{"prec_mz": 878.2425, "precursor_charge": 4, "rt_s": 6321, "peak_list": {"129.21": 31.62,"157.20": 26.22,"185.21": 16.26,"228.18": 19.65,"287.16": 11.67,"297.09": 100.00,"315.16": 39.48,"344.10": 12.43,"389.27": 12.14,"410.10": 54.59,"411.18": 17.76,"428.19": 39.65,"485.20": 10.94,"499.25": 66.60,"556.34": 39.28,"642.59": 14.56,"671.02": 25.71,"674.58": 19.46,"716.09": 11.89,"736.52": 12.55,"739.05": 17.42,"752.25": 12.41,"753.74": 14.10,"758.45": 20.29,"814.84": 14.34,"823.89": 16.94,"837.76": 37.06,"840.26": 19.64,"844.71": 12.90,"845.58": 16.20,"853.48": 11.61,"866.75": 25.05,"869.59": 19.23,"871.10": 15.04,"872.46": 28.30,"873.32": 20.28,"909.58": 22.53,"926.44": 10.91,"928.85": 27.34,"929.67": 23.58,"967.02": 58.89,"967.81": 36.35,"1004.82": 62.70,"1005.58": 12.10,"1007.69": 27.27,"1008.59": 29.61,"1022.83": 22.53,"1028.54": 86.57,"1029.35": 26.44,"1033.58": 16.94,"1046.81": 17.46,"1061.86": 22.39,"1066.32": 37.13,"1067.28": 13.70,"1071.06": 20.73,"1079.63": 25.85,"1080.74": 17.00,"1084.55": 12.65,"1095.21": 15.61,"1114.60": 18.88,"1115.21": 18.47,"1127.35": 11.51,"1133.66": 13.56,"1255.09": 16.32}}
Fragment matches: 129.21 a1 or y1-H2O, 157.20 b1, 228.18 b2, 287.16 a3, 297.09 b3-H2O, 315.16 b3, 428.19 b4, 499.25 b5, 556.34 y6, 758.45 y8, 837.76 y25 3+, 845.58 y9, 928.85 y28 3+, 1008.59 y10, 1028.54 y31 3+, 1066.32 y32 3+, 1071.06 y21 2+, 1079.63 y11, 1080.74 y11 isotope, 1127.35 y22 2+
Call: [+43.0058]-LASIALDGTDVASIKPLLKGPTLLAYSSDPVAAAK, probability 90%
Mass error: +0.5 ppm; Share of listed intensity explained: 44%; Protein match: Large ribosomal subunit protein uL10 (rplJ, A9W8N6); Residues: 57-91; Protein's organism: Methylorubrum extorquens; Observed mass: 3508.941 Da; Order taken from the database: L6-D7, G8-D10, V11-S13, K15-L24, S28-D29, P30-K35

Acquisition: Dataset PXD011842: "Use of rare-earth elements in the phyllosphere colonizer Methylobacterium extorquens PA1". Sample: Methylorubrum extorquens PA1. Enzyme: trypsin. Instrument: Orbitrap Fusion; fragmentation: HCD. Fragment masses are of low resolution, good to about 0.5 m/z.